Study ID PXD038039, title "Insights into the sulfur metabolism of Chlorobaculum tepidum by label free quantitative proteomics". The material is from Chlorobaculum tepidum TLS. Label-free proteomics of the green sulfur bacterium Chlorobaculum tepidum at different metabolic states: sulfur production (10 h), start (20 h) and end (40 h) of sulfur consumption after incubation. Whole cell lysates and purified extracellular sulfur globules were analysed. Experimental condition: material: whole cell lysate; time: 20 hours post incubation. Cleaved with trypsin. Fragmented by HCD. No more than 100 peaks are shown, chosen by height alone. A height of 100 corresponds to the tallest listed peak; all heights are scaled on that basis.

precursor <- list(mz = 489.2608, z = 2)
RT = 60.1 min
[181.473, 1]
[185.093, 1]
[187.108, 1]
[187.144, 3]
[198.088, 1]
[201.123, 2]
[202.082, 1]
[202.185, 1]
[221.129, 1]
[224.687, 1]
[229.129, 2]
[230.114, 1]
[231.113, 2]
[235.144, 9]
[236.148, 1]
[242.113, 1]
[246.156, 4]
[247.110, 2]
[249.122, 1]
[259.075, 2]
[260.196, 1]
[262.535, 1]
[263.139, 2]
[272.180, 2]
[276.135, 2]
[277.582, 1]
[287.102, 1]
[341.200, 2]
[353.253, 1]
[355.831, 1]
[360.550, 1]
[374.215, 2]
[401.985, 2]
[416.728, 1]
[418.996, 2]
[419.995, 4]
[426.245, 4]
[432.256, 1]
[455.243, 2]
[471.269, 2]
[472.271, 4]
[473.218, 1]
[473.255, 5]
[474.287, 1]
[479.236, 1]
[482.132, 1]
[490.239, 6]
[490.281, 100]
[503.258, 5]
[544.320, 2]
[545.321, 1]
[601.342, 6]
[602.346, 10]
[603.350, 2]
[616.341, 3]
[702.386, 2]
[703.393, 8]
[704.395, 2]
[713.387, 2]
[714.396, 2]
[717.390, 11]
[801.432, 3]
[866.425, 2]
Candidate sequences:
* GAFTGAVQAR (confidence 0.90)
Mods: none
Formula: C42H68N14O13
Error: -2.0 ppm
Matched intensity: 7%
Cleavages seen: 5 of 9
Organism: Chlorobaculum tepidum
Observed mass: 976.507 Da
Fragment assignments: 246.156 is y2, 374.215 is y3, 544.320 is y5, 601.342 is y6, 702.386 is y7, 276.135 is b3, 229.129 is y2-NH3